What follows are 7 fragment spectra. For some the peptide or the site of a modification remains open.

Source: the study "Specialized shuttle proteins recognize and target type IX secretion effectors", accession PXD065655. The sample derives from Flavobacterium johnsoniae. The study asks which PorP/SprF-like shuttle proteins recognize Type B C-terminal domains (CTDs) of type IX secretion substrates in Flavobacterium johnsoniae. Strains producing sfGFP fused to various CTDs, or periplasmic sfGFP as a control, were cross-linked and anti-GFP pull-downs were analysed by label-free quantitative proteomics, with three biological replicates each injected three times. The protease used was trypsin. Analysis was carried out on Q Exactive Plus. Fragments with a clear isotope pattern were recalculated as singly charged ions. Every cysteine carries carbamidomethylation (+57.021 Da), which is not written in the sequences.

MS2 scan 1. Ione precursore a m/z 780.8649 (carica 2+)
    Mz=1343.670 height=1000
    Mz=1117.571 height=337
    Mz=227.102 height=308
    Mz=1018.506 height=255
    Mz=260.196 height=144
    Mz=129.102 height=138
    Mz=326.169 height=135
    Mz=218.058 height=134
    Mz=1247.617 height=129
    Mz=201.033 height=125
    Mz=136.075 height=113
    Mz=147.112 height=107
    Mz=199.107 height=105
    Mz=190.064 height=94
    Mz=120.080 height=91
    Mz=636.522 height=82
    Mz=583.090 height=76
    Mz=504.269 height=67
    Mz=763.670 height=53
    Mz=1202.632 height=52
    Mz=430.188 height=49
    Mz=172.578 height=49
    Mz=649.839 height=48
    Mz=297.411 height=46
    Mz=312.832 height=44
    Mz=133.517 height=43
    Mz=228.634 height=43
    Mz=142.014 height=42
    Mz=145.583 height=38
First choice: GCPEVSS[+27.9949]QALEDLK 0.20 / GCPEVS[+27.9949]SQALEDLK 0.20 / another sequence or form 0.60
These differ only in where the modification sits.
Peak identities under the best match: 147.112 is y1, 260.196 is y2, 504.269 is y4, 1018.506 is y9, 1117.571 is y10, 1343.670 is y12, 218.058 is b2, 129.102 is y1-H2O, 190.064 is a2, 199.107 is int PE-CO, 227.102 is int PE, 326.169 is int PEV

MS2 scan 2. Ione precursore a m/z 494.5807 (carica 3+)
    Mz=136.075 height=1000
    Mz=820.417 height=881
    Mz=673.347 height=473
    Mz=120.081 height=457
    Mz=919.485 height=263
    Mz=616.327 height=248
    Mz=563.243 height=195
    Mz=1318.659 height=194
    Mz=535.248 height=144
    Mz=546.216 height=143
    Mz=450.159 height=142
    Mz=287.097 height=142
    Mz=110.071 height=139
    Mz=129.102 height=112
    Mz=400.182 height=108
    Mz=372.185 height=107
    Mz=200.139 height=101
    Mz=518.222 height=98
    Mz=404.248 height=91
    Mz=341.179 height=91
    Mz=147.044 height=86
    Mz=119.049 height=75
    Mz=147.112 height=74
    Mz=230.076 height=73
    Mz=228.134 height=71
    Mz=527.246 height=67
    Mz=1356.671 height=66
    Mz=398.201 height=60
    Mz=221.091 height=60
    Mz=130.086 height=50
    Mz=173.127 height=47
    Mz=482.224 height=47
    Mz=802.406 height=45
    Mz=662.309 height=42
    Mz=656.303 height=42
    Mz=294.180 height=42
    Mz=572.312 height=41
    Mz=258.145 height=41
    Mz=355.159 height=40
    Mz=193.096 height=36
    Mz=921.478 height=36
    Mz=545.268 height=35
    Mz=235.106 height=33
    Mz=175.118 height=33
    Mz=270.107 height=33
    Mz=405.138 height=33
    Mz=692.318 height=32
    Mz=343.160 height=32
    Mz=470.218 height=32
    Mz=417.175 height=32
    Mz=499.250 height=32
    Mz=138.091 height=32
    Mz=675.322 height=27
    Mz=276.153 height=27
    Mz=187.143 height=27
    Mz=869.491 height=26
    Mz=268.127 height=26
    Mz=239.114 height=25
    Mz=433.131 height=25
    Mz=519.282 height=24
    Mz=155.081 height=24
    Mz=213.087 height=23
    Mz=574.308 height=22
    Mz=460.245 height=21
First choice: YGNN[+0.9840]IVFGPDKEK 0.50 / YGN[+0.9840]NIVFGPDKEK 0.45
These differ only in where the modification sits.
Protein match: Subtilase family protein (SAMN05444388_101751, A0A1M5H8U8)
Peak identities under the best match: 147.112 is y1, 276.153 is y2, 404.248 is y3, 616.327 is y5, 673.347 is y6, 820.417 is y7, 919.485 is y8, 460.245 is y8^2, 1318.659 is y12, 221.091 is b2, 450.159 is b4, 563.243 is b5, 662.309 is b6, 129.102 is y1-H2O, 130.086 is y1-NH3, 258.145 is y2-H2O, 802.406 is y7-H2O, 433.131 is b4-NH3, 546.216 is b5-NH3, 193.096 is a2, 535.248 is a5, 155.081 is int GP, 213.087 is int PD, 230.076 is int NN[+0.9840], 270.107 is int GPD, 287.097 is int GNN[+0.9840], 341.179 is int PDK, 343.160 is int NN[+0.9840]I, 398.201 is int GPDK, 400.182 is int GNN[+0.9840]I, 417.175 is int FGPD, 120.081 is Imm-F, 136.075 is Imm-Y

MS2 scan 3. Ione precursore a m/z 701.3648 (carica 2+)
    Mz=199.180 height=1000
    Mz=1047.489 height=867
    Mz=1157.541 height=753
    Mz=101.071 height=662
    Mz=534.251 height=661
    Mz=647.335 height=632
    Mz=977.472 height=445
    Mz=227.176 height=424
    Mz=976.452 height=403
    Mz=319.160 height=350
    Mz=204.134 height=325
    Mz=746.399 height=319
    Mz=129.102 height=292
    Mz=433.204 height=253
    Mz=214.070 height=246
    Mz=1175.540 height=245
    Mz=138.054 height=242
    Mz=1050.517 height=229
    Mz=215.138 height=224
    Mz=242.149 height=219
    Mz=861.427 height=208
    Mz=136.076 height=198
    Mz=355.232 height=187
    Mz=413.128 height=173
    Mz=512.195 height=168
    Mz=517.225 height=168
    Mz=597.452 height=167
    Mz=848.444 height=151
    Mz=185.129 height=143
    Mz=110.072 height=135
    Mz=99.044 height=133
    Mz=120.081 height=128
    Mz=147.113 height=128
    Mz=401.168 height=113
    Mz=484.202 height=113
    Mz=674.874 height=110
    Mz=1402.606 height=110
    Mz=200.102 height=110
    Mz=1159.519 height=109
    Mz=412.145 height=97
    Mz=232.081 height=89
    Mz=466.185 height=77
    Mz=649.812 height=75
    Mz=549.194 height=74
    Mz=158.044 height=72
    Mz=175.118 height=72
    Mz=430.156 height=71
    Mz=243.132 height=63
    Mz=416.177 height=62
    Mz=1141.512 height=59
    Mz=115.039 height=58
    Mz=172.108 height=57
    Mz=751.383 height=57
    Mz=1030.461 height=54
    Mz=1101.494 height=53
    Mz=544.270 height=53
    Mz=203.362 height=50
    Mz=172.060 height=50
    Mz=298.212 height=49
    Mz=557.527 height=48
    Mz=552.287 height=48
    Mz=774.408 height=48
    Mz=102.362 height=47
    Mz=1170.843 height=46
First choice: LLQADDVITNN[+0.9840]GK 0.99
Protein match: TonB-linked outer membrane protein, SusC/RagA family (SAMN05444388_102376, A0A1M5J463)
Peak identities: 147.113 is y1, 204.134 is y2, 319.160 is y3, 433.204 is y4, 534.251 is y5, 647.335 is y6, 746.399 is y7, 861.427 is y8, 976.452 is y9, 1047.489 is y10, 1175.540 is y11, 227.176 is b2, 355.232 is b3, 129.102 is y1-H2O, 416.177 is y4-NH3, 517.225 is y5-NH3, 1030.461 is y10-NH3, 1157.541 is y11-H2O, 199.180 is a2, 172.108 is int QA-CO, 200.102 is int QA, 215.138 is int IT, 242.149 is int LQ, 401.168 is int ADDV, 430.156 is int QADD, 101.071 is Imm-Q

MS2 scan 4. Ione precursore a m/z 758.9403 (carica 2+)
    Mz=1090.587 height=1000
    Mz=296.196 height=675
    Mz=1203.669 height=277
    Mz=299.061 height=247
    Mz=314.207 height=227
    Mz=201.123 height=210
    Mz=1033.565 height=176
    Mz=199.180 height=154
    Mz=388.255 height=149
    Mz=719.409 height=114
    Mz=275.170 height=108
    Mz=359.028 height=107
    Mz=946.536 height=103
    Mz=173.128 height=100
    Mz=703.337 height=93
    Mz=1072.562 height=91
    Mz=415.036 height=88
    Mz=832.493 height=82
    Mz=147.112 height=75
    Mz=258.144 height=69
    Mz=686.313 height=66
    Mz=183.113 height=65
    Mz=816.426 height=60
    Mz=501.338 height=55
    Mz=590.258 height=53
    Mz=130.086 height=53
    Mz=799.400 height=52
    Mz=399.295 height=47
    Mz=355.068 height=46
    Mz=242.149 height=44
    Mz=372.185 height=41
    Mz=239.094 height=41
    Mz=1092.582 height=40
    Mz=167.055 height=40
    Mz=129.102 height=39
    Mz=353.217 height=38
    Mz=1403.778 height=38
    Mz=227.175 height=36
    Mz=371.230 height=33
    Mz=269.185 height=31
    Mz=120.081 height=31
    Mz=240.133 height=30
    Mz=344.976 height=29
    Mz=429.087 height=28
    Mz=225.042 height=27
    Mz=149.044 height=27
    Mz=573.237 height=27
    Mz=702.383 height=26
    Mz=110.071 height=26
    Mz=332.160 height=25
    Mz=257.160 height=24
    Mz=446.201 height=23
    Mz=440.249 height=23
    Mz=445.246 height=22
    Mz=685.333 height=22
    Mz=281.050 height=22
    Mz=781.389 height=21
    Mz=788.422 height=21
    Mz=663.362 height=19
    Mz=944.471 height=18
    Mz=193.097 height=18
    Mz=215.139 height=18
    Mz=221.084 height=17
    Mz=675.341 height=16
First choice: ISLIGSNLW[+31.9898]IIQK 0.90
Protein match: SusC-like TonB-dependent receptor (Fjoh_0403, A5FMY7)
Peak identities: 147.112 is y1, 275.170 is y2, 388.255 is y3, 501.338 is y4, 719.409 is y5, 832.493 is y6, 946.536 is y7, 1033.565 is y8, 1090.587 is y9, 1203.669 is y10, 1403.778 is y12, 201.123 is b2, 314.207 is b3, 129.102 is y1-H2O, 130.086 is y1-NH3, 257.160 is y2-H2O, 258.144 is y2-NH3, 371.230 is y3-NH3, 702.383 is y5-NH3, 183.113 is b2-H2O, 296.196 is b3-H2O, 173.128 is a2, 199.180 is int LI-CO, 227.175 is int LI, 242.149 is int IQ, 332.160 is int LW[+31.9898], 372.185 is int IGSN, 445.246 is int LW[+31.9898]I, 446.201 is int NLW[+31.9898]

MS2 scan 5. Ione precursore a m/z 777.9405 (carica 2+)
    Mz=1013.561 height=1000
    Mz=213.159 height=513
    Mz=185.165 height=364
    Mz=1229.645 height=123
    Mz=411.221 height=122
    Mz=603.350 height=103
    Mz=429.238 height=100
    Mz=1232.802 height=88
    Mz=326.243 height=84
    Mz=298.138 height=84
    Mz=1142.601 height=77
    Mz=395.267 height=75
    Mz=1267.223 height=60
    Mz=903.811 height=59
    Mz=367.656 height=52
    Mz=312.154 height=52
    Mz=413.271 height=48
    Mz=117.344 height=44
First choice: VILSEPAT[+27.9949]ITNAAVK 0.30 / VILSEPATIT[+27.9949]NAAVK 0.05 / another sequence or form 0.65
These differ only in where the modification sits.
Peak identities under the best match: 603.350 is y6, 1013.561 is y10, 1142.601 is y11, 1229.645 is y12, 213.159 is b2, 326.243 is b3, 413.271 is b4, 395.267 is b4-H2O, 185.165 is a2, 298.138 is int EPA, 411.221 is int PAT[+27.9949]I

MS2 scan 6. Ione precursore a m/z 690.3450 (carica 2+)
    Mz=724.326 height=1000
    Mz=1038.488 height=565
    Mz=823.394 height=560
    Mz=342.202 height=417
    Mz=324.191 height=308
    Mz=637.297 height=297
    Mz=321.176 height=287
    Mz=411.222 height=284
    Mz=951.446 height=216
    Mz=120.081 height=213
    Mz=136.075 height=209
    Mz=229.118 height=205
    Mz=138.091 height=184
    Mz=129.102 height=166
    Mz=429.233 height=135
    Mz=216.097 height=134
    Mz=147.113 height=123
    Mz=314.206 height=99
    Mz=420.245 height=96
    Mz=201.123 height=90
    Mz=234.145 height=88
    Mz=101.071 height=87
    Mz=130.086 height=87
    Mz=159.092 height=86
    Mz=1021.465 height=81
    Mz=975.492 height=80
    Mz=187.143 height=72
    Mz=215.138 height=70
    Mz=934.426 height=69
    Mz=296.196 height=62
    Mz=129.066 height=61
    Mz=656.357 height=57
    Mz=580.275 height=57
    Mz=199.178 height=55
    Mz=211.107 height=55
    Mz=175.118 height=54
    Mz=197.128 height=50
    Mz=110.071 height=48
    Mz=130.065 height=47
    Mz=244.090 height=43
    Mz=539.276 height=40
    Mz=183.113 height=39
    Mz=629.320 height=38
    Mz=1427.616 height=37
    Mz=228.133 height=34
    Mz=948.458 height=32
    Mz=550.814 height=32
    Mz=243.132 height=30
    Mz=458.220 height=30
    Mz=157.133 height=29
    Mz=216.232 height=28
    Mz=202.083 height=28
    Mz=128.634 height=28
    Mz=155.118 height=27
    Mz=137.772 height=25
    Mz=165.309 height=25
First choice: [+27.9949]-VTISQVSGCVSSK 0.75 / VT[+27.9949]ISQVSGCVSSK 0.15
These differ only in where the modification sits.
Protein match: SprC (sprC, A1E5U3)
Peak identities under the best match: 147.113 is y1, 234.145 is y2, 321.176 is y3, 420.245 is y4, 580.275 is y5, 637.297 is y6, 724.326 is y7, 823.394 is y8, 951.446 is y9, 1038.488 is y10, 229.118 is b2, 342.202 is b3, 429.233 is b4, 656.357 is b6, 129.102 is y1-H2O, 130.086 is y1-NH3, 934.426 is y9-NH3, 1021.465 is y10-NH3, 211.107 is b2-H2O, 324.191 is b3-H2O, 411.222 is b4-H2O, 539.276 is b5-H2O, 201.123 is a2, 314.206 is a3, 187.143 is int TI-CO, 197.128 is int TI-H2O, 215.138 is int TI, 216.097 is int SQ, 228.133 is int QV, 101.071 is Imm-Q

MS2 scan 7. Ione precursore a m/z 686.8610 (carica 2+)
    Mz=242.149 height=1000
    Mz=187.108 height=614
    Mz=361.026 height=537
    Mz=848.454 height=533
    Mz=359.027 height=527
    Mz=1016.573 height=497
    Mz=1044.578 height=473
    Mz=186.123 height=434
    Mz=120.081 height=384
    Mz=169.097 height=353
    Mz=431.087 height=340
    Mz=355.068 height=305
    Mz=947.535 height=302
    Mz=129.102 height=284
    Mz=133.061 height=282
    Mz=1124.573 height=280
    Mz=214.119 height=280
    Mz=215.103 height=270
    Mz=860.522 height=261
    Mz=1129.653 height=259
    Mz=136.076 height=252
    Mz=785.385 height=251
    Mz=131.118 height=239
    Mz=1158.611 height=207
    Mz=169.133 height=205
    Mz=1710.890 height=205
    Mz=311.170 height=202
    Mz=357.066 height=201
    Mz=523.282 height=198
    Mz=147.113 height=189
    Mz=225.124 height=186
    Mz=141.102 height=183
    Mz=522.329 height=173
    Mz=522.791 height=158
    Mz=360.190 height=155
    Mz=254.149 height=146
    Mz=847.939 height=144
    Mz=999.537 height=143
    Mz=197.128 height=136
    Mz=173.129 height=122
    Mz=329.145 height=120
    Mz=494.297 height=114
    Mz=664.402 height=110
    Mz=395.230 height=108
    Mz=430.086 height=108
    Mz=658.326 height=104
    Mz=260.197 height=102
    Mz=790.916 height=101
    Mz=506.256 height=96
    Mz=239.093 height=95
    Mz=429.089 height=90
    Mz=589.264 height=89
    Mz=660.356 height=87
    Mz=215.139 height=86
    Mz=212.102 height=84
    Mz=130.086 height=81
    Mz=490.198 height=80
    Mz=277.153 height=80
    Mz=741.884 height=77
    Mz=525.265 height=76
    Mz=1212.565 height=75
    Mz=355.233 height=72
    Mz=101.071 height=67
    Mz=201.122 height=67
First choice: N[+0.9840]VNPVYYYVIK 0.95
Protein match: Protein involved in gliding motility SprC (SAMN05444388_108160, A0A1M5RIS8)
Peak identities: 147.113 is y1, 260.197 is y2, 522.329 is y4, 848.454 is y6, 947.535 is y7, 1044.578 is y8, 522.791 is y8^2, 1158.611 is y9, 215.103 is b2, 329.145 is b3, 525.265 is b5, 129.102 is y1-H2O, 130.086 is y1-NH3, 187.108 is a2, 311.170 is int VNP, 360.190 is int PVY, 490.198 is int YYY, 589.264 is int VYYY, 785.385 is int PVYYYV, 136.076 is Imm-Y